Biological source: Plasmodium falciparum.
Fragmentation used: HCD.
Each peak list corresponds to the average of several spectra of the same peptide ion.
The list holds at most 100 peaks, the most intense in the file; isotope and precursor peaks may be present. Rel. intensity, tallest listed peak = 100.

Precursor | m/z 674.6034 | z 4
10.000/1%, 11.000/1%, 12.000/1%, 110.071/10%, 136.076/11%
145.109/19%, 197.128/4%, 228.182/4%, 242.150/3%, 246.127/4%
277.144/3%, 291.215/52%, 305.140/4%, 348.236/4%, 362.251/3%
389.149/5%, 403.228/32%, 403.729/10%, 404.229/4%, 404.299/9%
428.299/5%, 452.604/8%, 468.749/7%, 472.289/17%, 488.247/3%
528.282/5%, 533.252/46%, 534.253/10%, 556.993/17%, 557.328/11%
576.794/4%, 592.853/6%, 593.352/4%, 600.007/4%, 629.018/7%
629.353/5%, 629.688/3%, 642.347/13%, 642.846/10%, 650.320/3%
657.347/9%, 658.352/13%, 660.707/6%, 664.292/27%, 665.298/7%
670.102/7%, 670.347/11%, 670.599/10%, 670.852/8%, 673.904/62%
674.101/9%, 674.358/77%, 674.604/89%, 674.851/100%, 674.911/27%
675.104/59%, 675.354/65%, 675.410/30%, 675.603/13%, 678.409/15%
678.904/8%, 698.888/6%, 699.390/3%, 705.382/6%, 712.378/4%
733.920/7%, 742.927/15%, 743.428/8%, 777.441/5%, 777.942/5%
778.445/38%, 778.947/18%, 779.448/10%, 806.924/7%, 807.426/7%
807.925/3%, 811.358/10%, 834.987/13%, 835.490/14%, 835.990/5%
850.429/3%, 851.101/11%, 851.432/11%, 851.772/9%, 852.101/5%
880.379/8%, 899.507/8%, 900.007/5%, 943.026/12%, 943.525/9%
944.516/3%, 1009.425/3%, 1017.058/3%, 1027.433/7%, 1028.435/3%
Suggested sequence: (+144.10)-C(+57.02)LDMFSELAENK(+144.10)ENYK(+144.10)K(+144.10) (near certain, 99%)
Modified residues: an iTRAQ 4-plex tag on the N-terminus, carbamidomethylation on C1, an iTRAQ 4-plex tag on K12, an iTRAQ 4-plex tag on K16 and an iTRAQ 4-plex tag on K17
Chemical formula: C107[13C]12H191N27[15N]4O35S2
Matched intensity: 61%
Stretches of unproven order: L2-D3, N11-K16
Fragment annotation: 136.076 is imm. Y, 145.109 is cleaved tag, 277.144 is a1+, 291.215 is y1+, 305.140 is b1+, 452.604 is y7+++, 533.252 is b3+, 534.253 is b3+ isotope, 556.993 is y10+++, 557.328 is y10+++ isotope, 600.007 is y11+++, 629.018 is y12+++, 629.353 is y12+++ isotope, 629.688 is y12+++ 2nd isotope, 664.292 is b4+, 665.298 is b4+ isotope, 670.102 is prec-H2O++++, 670.347 is prec-NH3++++, 670.599 is prec-NH3++++ isotope, 670.852 is prec-NH3++++ 2nd isotope, 674.604 is prec++++, 674.851 is prec++++ isotope, 675.104 is prec++++ 2nd isotope, 675.354 is prec++++ 3rd isotope, 678.409 is y7++, 678.904 is y7++ isotope, 733.920 is y8-H2O++, 742.927 is y8++, 743.428 is y8++ isotope, 778.445 is y9++, 778.947 is y9++ isotope, 779.448 is y9++ 2nd isotope, 811.358 is b5+, 834.987 is y10++, 835.490 is y10++ isotope, 835.990 is y10++ 2nd isotope, 880.379 is b6-H2O+, 899.507 is y11++, 900.007 is y11++ isotope, 943.026 is y12++, 943.525 is y12++ isotope, 1009.425 is b7-H2O+, 1027.433 is b7+, 1028.435 is b7+ isotope